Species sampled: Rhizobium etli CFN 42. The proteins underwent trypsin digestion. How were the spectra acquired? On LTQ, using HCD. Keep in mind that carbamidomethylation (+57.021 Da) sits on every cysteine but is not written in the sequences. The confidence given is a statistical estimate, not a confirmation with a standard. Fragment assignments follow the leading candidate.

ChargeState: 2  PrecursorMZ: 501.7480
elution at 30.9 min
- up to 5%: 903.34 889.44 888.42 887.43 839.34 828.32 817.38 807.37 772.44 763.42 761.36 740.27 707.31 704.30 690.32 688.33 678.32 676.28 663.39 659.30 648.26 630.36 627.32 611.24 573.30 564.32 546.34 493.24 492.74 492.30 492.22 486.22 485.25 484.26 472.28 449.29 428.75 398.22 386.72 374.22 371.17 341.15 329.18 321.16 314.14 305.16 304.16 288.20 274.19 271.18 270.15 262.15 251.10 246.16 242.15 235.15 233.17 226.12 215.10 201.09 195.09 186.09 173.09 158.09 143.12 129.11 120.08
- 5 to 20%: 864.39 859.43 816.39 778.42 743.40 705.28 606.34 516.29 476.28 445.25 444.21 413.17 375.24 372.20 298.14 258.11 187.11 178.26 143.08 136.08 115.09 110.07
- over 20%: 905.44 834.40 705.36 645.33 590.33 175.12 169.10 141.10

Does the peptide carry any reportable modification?
None.

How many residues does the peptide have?
9 residues in total.

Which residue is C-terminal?
Arginine, written R.

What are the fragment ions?
141.10 a2; 158.09 y1-NH3; 169.10 b2; 173.09 int. AE-CO; 175.12 y1; 201.09 int. AE; 270.15 a3; 271.18 y2-NH3; 288.20 y2; 298.14 b3; 375.24 y3; 413.17 b4; 476.28 y4; 492.74 parent-H2O^2; 493.24 parent-NH3^2; 573.30 y5-NH3; 590.33 y5; 611.24 b6-NH3; 688.33 y6-NH3; 705.36 y6; 816.39 y7-H2O; 817.38 y7-NH3; 834.40 y7; 887.43 y8-H2O; 888.42 y8-NH3; 905.44 y8

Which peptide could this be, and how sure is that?
PAEDNTSIR 99%

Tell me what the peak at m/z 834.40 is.
m/z 834.40 is labelled y7, which refers to the last 7 residues (EDNTSIR), charge 1+.

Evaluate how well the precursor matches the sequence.
Error +3.6 ppm vs. calculated m/z 501.7462.